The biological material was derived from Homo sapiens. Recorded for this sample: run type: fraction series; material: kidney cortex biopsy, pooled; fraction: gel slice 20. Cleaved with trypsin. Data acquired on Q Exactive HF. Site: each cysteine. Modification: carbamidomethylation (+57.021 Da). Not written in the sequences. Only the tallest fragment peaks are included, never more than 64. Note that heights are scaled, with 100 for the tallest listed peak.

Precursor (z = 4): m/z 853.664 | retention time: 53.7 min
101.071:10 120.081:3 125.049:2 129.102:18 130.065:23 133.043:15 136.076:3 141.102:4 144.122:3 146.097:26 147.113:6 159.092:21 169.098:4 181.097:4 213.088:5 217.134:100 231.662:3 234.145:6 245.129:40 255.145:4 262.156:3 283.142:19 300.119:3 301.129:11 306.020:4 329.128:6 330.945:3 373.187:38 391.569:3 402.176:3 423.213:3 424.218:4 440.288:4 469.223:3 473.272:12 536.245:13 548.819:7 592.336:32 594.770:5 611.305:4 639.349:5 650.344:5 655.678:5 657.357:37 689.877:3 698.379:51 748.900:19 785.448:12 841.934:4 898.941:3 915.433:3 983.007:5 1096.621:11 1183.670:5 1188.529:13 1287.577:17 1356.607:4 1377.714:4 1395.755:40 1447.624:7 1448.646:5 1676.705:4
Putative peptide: (+26.02)-AFQYVETHGEVCPANWTPDSPTIKPSPAASK (prob. 0.85)
Backbone bonds with an ion: 15 of 30
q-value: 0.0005
Protein match: Thioredoxin-dependent peroxide reductase, mitochondrial (PRDX3, P30048)
Position in protein: 218-248
Protein's organism: Homo sapiens
Order not fixed by the main ion series: A1-F2, V5-E10, V11-C12, P13-N15, P18-D19, P21-I23, P25-S26, P27-A29
Fragment ions: 147.113 = y1+; 234.145 = y2+; 473.272 = y5+; 657.357 = y7+; 785.448 = y8+; 1096.621 = y11+; 548.819 = y11++; 1183.670 = y12+; 592.336 = y12++; 1395.755 = y14+; 698.379 = y14++; 748.900 = y15++; 841.934 = y16++; 983.007 = y19++; 655.678 = y19+++; 245.129 = b2+; 373.187 = b3+; 536.245 = b4+; 1188.529 = b10+; 594.770 = b10++; 1447.624 = b12+; 129.102 = y1-H2O+; 639.349 = y7-H2O+; 217.134 = a2+; 141.102 = PA-CO internal; 169.098 = PA internal; 213.088 = PD internal; 283.142 = PAN internal; 300.119 = PDS internal; 301.129 = NW internal; 329.128 = CPA internal; 402.176 = NWT internal; 424.218 = PSPAA internal; 440.288 = PTIK internal; 469.223 = PANW internal; 611.305 = PDSPTI internal; 101.071 = Imm-Q; 120.081 = Imm-F; 133.043 = Imm-C(cam); 136.076 = Imm-Y; 159.092 = Imm-W